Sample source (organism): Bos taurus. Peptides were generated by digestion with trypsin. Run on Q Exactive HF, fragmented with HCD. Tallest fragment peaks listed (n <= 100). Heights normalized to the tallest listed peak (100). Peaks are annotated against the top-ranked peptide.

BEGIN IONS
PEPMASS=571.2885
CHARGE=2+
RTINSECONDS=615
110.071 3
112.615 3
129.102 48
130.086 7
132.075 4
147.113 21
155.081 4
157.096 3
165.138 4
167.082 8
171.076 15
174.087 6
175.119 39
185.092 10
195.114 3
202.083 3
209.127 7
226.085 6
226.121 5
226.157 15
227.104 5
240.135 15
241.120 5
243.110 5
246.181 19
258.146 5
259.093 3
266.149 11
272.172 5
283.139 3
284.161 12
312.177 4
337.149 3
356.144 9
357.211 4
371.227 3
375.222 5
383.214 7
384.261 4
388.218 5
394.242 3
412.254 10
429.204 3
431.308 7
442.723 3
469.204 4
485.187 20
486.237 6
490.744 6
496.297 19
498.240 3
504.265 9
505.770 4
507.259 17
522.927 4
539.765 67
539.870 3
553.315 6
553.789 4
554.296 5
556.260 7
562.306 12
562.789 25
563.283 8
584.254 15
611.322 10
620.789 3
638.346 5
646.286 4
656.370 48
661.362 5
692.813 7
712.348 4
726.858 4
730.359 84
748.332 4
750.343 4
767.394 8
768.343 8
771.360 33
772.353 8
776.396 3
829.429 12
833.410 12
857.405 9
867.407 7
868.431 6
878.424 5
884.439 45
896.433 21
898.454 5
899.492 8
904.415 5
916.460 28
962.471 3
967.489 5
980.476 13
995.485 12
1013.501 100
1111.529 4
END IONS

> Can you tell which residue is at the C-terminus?
R, arginine.

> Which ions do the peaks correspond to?
175.119 y1 +R; 312.177 y2 +H; 383.214 y3 +A; 496.297 y4 +I; 611.322 y5 +D; 771.360 y6 +C(+57.02); 884.439 y7 +L; 442.723 y7++; 258.146 b2 +KE; 371.227 b3 +L; 646.286 b5 +C(+57.02)D; 867.407 y7-NH3; 995.485 y8-H2O; 498.240 y8-H2O++; 240.135 b2-H2O; 241.120 b2-NH3; 110.071 immonium H

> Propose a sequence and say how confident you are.
KELC(+57.02)DIAHR
Estimated probability: 0.99